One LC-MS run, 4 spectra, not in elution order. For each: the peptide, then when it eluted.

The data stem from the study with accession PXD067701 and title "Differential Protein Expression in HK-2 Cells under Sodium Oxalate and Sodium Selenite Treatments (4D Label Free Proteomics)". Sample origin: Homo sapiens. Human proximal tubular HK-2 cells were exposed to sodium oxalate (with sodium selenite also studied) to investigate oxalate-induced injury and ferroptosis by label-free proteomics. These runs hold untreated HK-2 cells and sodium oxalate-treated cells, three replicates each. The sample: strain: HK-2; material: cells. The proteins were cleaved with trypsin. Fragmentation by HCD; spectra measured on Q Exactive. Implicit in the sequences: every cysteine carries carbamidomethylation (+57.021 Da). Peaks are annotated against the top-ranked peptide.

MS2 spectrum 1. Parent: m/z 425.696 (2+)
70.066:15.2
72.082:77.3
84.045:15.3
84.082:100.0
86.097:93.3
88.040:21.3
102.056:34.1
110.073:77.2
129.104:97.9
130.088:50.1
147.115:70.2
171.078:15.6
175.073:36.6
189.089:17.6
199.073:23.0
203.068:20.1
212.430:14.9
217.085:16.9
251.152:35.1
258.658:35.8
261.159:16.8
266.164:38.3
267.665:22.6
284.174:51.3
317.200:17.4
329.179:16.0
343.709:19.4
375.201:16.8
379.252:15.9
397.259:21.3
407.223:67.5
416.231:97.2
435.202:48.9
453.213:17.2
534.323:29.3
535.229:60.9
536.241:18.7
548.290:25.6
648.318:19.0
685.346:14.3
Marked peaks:
147.115: y1 +K
261.159: y2 +N
375.201: y3 +N
535.229: y4 +C
648.318: y5 +I
203.068: b2 +DS
129.104: y1-H2O
130.088: y1-NH3
88.040: a1
175.073: a2
84.082: K-NH3 immonium
86.097: L/I immonium
Peptide: DSICNNK (firm)
Elution time: 12.2 minutes

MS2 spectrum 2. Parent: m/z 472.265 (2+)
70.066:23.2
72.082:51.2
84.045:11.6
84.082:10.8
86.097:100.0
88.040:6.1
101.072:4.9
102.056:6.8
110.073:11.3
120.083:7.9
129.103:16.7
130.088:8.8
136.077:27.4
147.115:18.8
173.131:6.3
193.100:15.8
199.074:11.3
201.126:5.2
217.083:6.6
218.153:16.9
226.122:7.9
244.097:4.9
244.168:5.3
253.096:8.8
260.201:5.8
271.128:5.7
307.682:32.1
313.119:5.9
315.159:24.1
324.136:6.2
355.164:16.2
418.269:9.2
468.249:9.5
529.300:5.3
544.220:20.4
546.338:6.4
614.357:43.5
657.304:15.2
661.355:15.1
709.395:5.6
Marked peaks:
147.115: y1 +K
260.201: y2 +I
614.357: y5 +PQE
307.682: y5²⁺
217.083: b2 +ES
129.103: y1-H2O
130.088: y1-NH3
199.074: b2-H2O
102.056: a1
173.131: internal SL-CO
201.126: internal SL
226.122: internal PQ
355.164: internal PQE
468.249: internal LPQE
70.066: P immonium
84.045: E-H2O immonium
84.082: K-NH3 immonium
86.097: L/I immonium
101.072: Q immonium
Peptide: ESLPQEIK (good)
Elution time: 20.5 minutes

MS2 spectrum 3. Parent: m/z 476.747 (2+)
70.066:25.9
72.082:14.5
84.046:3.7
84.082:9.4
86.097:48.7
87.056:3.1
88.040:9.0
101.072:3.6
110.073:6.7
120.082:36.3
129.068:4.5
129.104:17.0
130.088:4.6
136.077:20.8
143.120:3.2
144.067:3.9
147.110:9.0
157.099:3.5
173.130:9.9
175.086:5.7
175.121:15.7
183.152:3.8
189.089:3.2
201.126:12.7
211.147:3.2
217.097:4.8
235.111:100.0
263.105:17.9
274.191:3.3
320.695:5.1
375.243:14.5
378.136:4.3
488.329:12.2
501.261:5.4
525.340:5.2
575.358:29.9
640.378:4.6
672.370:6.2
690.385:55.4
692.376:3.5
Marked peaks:
175.121: y1 +R
274.191: y2 +V
375.243: y3 +T
488.329: y4 +L
575.358: y5 +S
690.385: y6 +D
263.105: b2 +DF
378.136: b3 +D
672.370: y6-H2O
88.040: a1
235.111: a2
173.130: internal SL-CO
201.126: internal SL
72.082: V immonium
86.097: L/I immonium
120.082: F immonium
Peptide: DFDSLTVR (firm)
Elution time: 33.0 minutes

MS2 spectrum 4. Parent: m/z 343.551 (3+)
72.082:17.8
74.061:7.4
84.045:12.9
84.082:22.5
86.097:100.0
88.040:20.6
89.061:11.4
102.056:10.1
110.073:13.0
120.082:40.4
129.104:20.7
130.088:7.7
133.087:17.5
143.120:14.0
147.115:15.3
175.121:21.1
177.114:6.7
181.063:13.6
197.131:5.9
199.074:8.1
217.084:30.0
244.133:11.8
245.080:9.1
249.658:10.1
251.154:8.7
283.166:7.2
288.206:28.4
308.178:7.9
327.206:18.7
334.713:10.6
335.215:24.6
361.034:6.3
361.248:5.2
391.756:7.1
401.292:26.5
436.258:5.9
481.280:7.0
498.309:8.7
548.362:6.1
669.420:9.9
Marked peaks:
175.121: y1 +R
288.206: y2 +L
401.292: y3 +L
548.362: y4 +F
481.280: b5
74.061: T immonium
84.082: K-NH3 immonium
86.097: L/I immonium
120.082: F immonium
Peptide: KPPGTFLLR (good)
Elution time: 27.1 minutes